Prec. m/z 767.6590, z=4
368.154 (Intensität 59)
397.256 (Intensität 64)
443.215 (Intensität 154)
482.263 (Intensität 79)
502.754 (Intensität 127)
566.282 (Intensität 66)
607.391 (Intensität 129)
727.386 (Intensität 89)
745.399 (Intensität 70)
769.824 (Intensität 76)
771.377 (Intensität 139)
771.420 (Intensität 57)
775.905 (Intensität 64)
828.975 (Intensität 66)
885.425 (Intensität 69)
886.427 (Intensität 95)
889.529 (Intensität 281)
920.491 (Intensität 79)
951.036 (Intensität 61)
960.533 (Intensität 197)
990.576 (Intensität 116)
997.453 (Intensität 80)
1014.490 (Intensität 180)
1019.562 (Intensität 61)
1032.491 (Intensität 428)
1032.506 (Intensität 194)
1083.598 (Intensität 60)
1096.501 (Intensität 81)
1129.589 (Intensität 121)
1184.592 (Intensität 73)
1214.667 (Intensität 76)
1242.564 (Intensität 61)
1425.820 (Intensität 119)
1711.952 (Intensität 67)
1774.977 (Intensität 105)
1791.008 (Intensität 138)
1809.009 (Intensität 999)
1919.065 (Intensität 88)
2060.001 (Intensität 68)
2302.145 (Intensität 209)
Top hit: MQTKPNANFVQPGDLVLSHTPGQPLHIK (confidence 0.90)
Modifications: none
Matched intensity: 65%
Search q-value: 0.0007
Source protein: Filamin A-interacting protein 1-like (FILIP1L, Q4L180)
Precursor neutral mass: 3066.607 Da
Residues the ladder does not order: M1-A7, G13-L17, S18-H19, P21-Q23, P24-L25, H26-K28
Interpreted peaks:
368.154 (Intensität 59) (?)
397.256 (Intensität 64) (y3)
443.215 (Intensität 154) (b8++)
482.263 (Intensität 79) (int. PGDLV)
502.754 (Intensität 127) (?)
566.282 (Intensität 66) (b10++)
607.391 (Intensität 129) (y5)
727.386 (Intensität 89) (?)
745.399 (Intensität 70) (?)
769.824 (Intensität 76) (?)
771.377 (Intensität 139) (b7)
771.420 (Intensität 57) (?)
775.905 (Intensität 64) (?)
828.975 (Intensität 66) (?)
885.425 (Intensität 69) (b8)
886.427 (Intensität 95) (?)
889.529 (Intensität 281) (y8)
920.491 (Intensität 79) (?)
951.036 (Intensität 61) (?)
960.533 (Intensität 197) (y18-NH3++)
990.576 (Intensität 116) (y9)
997.453 (Intensität 80) (?)
1014.490 (Intensität 180) (b9-H2O)
1019.562 (Intensität 61) (?)
1032.491 (Intensität 428) (b9)
1032.506 (Intensität 194) (?)
1083.598 (Intensität 60) (y20-NH3++)
1096.501 (Intensität 81) (?)
1129.589 (Intensität 121) (b21-H2O++)
1184.592 (Intensität 73) (?)
1214.667 (Intensität 76) (y11)
1242.564 (Intensität 61) (?)
1425.820 (Intensität 119) (?)
1711.952 (Intensität 67) (y16)
1774.977 (Intensität 105) (?)
1791.008 (Intensität 138) (y17-H2O)
1809.009 (Intensität 999) (y17)
1919.065 (Intensität 88) (y18-H2O)
2060.001 (Intensität 68) (?)
2302.145 (Intensität 209) (?)

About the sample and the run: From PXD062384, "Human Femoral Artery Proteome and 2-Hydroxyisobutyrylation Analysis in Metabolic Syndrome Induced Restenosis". The biological material was derived from Homo sapiens. Proteolysis: trypsin. Spectra were acquired on timsTOF Pro. Multiply charged fragments may be listed at their singly charged m/z, since the data were charge-deconvoluted.